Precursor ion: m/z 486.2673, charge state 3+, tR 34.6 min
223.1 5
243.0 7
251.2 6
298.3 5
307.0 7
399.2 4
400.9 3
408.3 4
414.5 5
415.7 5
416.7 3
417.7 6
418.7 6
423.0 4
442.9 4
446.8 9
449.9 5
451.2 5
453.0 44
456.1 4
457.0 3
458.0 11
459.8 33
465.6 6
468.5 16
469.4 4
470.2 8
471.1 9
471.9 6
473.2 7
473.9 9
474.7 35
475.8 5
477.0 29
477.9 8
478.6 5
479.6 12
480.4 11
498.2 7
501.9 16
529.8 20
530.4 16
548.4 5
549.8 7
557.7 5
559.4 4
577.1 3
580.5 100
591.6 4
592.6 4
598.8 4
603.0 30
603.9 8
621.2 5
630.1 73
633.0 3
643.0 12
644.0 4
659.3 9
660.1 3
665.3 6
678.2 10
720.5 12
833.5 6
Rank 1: TPVTSGSQRPLSAR
ID confidence: 0.80
Runners-up: none
Assignments: y10++ 529.8, y11++ 580.5, y12++ 630.1, y13++ 678.2, y13+++ 453.0, b4+ 399.2, y8++ or b9++ 458.0

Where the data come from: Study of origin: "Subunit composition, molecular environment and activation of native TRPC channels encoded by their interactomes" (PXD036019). Species listed for the study: Mus musculus and Rattus norvegicus. Sample details: material: brain plasma membrane-enriched fraction; extract: solubilised in ComplexioLyte CL-91. The proteins had been digested by trypsin. Fragments were measured at unit resolution, so match them within 0.5 m/z.